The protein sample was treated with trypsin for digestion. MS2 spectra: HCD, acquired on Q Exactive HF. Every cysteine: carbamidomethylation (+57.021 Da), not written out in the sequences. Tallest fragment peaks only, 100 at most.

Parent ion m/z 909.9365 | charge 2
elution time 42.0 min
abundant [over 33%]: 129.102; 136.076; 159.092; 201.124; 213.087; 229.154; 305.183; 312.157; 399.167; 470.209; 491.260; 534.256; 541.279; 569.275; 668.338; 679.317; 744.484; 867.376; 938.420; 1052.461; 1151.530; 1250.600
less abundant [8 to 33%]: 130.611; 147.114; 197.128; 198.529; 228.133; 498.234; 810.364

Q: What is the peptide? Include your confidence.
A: VPDWAVVNAGMGMWTGK (almost certain)

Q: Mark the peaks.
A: 129.102 is y1-H2O, 147.114 is y1, 159.092 is imm W, 197.128 is b2, 213.087 is internal PD, 305.183 is y3, 312.157 is b3, 399.167 is internal PDW, 491.260 is y4, 498.234 is b4, 541.279 is a5, 569.275 is b5, 668.338 is b6, 679.317 is y6, 810.364 is y7, 867.376 is y8, 938.420 is y9, 1052.461 is y10, 1151.530 is y11, 1250.600 is y12

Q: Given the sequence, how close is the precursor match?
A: Referenced to the computed m/z of 909.9369, the error is -0.5 ppm.

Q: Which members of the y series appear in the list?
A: y1, y3, y4, y6, y7, y8, y9, y10, y11 and y12.

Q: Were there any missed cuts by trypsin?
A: There are none.

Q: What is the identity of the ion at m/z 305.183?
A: The annotation at m/z 305.183 is y3, which stands for the last 3 residues (TGK), charge 1+.